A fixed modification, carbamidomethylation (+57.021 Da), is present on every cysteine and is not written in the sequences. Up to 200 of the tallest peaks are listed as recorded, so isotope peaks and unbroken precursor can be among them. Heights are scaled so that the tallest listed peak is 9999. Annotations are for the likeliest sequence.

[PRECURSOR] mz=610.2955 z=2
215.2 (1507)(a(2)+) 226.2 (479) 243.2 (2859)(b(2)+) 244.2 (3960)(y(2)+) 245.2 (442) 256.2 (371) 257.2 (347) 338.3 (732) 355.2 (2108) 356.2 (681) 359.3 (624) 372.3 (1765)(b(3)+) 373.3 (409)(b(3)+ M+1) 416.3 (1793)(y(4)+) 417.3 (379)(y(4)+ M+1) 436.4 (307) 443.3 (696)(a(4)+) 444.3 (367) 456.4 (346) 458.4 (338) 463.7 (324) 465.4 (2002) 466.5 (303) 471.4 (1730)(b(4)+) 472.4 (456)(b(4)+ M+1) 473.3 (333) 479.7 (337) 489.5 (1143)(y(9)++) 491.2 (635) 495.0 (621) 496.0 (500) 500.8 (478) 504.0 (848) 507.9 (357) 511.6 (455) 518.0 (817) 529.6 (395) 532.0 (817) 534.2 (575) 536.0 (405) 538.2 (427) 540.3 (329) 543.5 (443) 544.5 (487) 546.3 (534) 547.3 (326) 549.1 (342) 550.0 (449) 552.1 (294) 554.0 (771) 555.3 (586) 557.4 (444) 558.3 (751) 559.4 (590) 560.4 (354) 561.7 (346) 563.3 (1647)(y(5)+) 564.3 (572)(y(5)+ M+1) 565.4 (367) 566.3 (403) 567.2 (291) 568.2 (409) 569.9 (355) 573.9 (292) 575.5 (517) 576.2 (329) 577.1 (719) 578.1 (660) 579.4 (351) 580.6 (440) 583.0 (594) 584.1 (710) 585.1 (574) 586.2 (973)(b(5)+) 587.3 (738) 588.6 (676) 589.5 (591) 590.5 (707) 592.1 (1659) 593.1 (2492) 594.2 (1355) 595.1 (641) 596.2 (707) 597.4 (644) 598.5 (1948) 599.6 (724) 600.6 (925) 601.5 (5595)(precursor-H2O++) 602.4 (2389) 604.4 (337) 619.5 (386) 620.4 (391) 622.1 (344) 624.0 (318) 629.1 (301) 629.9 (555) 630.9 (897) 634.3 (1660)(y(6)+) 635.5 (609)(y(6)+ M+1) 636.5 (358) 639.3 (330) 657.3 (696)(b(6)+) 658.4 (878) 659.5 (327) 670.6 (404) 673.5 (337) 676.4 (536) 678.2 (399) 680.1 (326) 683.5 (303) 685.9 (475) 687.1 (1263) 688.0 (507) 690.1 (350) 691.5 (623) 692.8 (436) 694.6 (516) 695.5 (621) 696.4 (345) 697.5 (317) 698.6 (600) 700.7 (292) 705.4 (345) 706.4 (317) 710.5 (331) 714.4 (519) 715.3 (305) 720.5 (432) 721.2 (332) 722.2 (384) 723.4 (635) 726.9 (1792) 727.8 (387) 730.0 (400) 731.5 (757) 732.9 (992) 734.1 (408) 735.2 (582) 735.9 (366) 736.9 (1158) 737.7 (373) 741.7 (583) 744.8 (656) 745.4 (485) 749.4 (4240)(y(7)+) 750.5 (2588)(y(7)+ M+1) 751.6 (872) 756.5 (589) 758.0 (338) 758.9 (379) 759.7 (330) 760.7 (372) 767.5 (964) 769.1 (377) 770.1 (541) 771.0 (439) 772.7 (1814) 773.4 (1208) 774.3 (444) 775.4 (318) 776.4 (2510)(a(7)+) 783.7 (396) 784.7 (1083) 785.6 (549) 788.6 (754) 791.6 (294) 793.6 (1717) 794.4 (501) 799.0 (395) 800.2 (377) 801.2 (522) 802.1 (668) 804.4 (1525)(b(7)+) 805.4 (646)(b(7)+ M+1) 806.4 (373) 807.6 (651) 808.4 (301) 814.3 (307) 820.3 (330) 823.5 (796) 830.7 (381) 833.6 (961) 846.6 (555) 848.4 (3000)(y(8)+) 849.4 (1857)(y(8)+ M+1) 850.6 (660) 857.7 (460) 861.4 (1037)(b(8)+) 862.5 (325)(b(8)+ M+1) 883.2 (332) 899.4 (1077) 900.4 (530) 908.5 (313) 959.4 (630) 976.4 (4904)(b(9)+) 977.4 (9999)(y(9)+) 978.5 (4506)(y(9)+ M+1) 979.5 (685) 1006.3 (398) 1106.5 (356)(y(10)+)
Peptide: LEEVDAFGDPK
Estimated confidence: 0.99
PTMs: none
Formula: C54H82N12O20
Calculated monoisotopic mass: 1218.5768 Da
Explained intensity: 40%
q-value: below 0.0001
Taxon: Magallana gigas
Measured neutral mass: 1218.576 Da

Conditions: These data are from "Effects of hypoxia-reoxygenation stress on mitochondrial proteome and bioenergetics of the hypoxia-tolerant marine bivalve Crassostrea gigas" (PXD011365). Sample from Magallana gigas. Protein cleavage by trypsin. Fragments were measured at unit resolution, so match them within 0.5 m/z.